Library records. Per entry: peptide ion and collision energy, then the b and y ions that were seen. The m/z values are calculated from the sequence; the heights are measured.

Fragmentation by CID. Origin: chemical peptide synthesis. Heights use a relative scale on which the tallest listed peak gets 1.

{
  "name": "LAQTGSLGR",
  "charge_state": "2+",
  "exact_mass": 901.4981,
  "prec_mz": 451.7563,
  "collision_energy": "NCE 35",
  "mz": [590.326,359.696,489.278,414.235,175.119,432.257,718.384,313.187,395.214,185.128,345.224,232.140,728.394,471.256,789.421,558.288,245.143,295.666,671.372],
  "relInt": [1.00,0.98,0.90,0.61,0.56,0.44,0.44,0.31,0.29,0.24,0.23,0.18,0.12,0.10,0.08,0.08,0.03,0.03,0.02],
  "assignment": ["y6+","y7++","y5+","b4+","y1+","y4+","y7+","b3+","y8++","b2+","y3+","y2+","b8+","b5+","y8+","b6+","y5++","y6++","b7+"]
}

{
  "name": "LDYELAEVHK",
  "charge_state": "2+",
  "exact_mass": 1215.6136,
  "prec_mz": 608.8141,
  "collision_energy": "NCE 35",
  "mz": [494.759,696.404,583.320,825.446,988.510,552.272,512.283,521.224,1070.515,383.240,634.308,705.345,834.388,392.182,284.172,229.118,933.456,1103.537,413.227,292.164],
  "relInt": [1.00,0.68,0.63,0.36,0.34,0.27,0.25,0.23,0.20,0.12,0.09,0.09,0.08,0.08,0.07,0.07,0.06,0.06,0.02,0.01],
  "assignment": ["y8++","y6+","y5+","y7+","y8+","y9++","y4+","b4+","b9+","y3+","b5+","b6+","b7+","b3+","y2+","b2+","b8+","y9+","y7++","y5++"]
}

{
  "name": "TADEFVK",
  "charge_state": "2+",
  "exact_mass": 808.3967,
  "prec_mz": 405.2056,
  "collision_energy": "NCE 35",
  "mz": [637.319,173.092,708.356,522.292,663.298,147.113,288.119,393.250,417.162,564.230,354.682,246.181,261.650,319.163],
  "relInt": [1.00,0.27,0.08,0.06,0.04,0.04,0.04,0.03,0.01,0.01,0.01,0.01,0.01,0.01],
  "assignment": ["y5+","b2+","y6+","y4+","b6+","y1+","b3+","y3+","b4+","b5+","y6++","y2+","y4++","y5++"]
}

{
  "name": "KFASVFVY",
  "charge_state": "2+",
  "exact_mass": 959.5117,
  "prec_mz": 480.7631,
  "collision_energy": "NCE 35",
  "mz": [779.445,182.081,680.377,390.226,533.308,428.218,281.150,347.208,614.318,434.240,527.286,340.692,685.356,276.171,832.424],
  "relInt": [1.00,0.39,0.25,0.17,0.16,0.12,0.10,0.02,0.02,0.02,0.01,0.01,0.01,0.01,0.01],
  "assignment": ["b7+","y1+","b6+","b7++","b5+","y3+","y2+","b3+","y5+","b4+","y4+","b6++","y6+","b2+","y7+"]
}